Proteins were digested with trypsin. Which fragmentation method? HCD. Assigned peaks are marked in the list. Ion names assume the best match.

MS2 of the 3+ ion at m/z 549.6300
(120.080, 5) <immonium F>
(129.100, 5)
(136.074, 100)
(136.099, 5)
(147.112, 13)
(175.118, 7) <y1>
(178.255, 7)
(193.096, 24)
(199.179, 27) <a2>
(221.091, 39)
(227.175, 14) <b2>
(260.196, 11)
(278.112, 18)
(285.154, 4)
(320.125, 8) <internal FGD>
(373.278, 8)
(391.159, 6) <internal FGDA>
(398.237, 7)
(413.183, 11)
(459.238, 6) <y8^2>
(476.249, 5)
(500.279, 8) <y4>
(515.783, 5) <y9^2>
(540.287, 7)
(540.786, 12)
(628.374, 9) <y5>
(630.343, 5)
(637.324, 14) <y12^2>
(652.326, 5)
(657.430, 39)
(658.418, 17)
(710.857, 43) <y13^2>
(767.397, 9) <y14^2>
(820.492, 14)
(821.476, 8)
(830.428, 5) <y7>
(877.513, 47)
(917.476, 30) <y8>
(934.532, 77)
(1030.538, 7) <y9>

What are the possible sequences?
{"ILFGDAISSDKPIDR": "99%"}